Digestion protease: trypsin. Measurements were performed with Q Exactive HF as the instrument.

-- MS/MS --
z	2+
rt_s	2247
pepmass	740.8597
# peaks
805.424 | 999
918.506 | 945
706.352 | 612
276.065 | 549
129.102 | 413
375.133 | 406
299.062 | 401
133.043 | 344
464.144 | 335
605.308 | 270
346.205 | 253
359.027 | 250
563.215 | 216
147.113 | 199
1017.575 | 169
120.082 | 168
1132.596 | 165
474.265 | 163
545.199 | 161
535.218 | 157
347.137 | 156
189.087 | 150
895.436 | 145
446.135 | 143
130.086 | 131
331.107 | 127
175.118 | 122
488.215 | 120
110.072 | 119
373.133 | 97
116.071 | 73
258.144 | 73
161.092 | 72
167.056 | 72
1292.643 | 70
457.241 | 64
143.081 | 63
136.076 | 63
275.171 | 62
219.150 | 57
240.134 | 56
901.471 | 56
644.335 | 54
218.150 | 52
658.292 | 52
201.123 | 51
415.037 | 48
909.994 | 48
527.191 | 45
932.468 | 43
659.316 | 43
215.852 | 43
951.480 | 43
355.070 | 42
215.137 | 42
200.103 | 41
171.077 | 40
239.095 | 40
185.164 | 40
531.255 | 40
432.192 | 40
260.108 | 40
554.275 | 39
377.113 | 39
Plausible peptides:
  STC(+57.02)DVIVTMQAQK (0.99)
Calculated mass: 1479.7062 Da
Share of listed intensity explained: 76%
Cleavages seen: 11 of 12
Neutral mass: 1479.705 Da
Order taken from the database: S1-T2
Peak assignments: 805.424 = y7, 918.506 = y8, 706.352 = y6, 276.065 = C(+57.02)D internal, 129.102 = y1-H2O, 375.133 = C(+57.02)DV internal, 133.043 = imm(C(cam)), 464.144 = b4, 605.308 = y5, 346.205 = y3, 563.215 = b5, 147.113 = y1, 1017.575 = y9, 1132.596 = y10, 474.265 = y4, 545.199 = b5-H2O, 535.218 = a5, 189.087 = b2, 446.135 = b4-H2O, 130.086 = y1-NH3, 331.107 = b3-H2O, 488.215 = C(+57.02)DVI internal, 258.144 = y2-NH3, 161.092 = a2, 1292.643 = y11, 457.241 = y4-NH3, 275.171 = y2, 901.471 = y8-NH3, 658.292 = b6-H2O, 201.123 = VT internal, 200.103 = QA internal, 171.077 = b2-H2O, 432.192 = TMQA internal, 260.108 = MQ internal, 377.113 = TC(+57.02)D internal